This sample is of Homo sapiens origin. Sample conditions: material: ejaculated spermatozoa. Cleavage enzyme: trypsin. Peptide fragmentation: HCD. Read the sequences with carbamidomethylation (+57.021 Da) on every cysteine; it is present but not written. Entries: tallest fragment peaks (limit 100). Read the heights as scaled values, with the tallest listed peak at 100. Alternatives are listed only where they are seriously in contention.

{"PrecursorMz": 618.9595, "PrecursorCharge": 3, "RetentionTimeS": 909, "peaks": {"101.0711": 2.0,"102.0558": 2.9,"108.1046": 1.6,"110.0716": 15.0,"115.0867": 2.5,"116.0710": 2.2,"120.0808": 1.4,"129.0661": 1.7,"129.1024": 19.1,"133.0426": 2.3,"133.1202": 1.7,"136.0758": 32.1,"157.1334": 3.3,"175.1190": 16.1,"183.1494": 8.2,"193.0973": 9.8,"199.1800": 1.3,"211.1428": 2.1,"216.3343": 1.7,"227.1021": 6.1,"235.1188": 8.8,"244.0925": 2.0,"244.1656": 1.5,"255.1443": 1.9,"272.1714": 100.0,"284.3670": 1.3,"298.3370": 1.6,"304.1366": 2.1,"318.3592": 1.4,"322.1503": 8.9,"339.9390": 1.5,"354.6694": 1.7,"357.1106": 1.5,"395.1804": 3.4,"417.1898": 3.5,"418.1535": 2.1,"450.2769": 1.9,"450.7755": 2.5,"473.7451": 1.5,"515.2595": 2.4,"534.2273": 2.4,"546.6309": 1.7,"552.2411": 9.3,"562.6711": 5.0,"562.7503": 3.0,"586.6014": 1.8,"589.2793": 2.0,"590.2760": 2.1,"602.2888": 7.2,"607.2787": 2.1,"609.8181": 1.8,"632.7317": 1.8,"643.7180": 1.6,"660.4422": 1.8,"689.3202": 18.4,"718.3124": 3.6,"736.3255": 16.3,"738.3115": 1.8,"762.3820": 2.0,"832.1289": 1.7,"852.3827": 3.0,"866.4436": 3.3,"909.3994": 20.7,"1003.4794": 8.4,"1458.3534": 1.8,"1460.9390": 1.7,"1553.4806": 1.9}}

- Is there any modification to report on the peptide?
  No, nothing to report.

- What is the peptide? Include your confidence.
  SPHPSTEPLGYSSQDPR
ID confidence: 99%
Lower-ranked matches: none found

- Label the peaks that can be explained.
  175.1190  y1
272.1714  y2
515.2595  y4
602.2888  y5
689.3202  y6
852.3827  y7
909.3994  y8
322.1503  b3
607.2787  b6
736.3255  b7
417.1898  b8(2+)
1003.4794  b10
255.1443  y2-NH3
304.1366  b3-H2O
589.2793  b6-H2O
718.3124  b7-H2O
183.1494  int(PL-CO)
211.1428  int(PL)
227.1021  int(EP)
235.1188  int(PH)
244.0925  int(QD)
418.1535  int(SSQD)
101.0711  imm(Q)
102.0558  imm(E)
110.0716  imm(H)
136.0758  imm(Y)

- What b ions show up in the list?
  b3, b6, b7, b8 and b10.

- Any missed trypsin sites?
  No site was missed.

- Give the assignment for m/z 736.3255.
  The peak at m/z 736.3255 comes from b7, that is, the first 7 residues (SPHPSTE), charge 1+.